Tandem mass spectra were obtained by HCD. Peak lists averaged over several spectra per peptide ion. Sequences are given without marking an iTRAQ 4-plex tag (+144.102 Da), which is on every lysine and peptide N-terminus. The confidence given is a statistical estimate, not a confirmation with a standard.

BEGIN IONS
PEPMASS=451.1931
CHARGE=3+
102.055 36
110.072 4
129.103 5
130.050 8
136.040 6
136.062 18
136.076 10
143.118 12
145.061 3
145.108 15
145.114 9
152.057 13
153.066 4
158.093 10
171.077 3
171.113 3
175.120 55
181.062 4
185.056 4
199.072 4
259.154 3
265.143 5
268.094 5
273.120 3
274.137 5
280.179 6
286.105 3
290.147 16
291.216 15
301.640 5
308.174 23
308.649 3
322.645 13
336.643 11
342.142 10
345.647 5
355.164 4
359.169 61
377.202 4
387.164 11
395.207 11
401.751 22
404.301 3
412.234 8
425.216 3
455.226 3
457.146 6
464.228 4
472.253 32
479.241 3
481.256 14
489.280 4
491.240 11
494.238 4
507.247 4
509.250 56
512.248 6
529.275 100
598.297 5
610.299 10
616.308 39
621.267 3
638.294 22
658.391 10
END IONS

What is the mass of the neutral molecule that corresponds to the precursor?
Subtract 1.00728 from the m/z and multiply the result by 3: 1350.557 Da.

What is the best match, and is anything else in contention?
{"YSNESGLS[Phospho]DR": "very strong, 99%"}

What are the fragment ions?
imm. E = 102.055, imm. Y = 136.076, int(GL-CO) = 143.118, int(SG) = 145.061, cleaved tag = 145.108, y1-NH3+ = 158.093, int(GL) = 171.113, y1+ = 175.120, y5-H3PO4++ = 265.143, y2-NH3+ = 273.120, a1+ = 280.179, y2+ = 290.147, b1+ = 308.174, y3-H3PO4+ = 359.169, b2+ = 395.207, y3+ = 457.146, y4-H3PO4+ = 472.253, a3+ = 481.256, b3-H2O+ = 491.240, b3+ = 509.250, y5-H3PO4+ = 529.275, a4+ = 610.299, y6-H3PO4+ = 616.308, b4-NH3+ = 621.267, b4+ = 638.294

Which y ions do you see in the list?
y1, y2 and y3.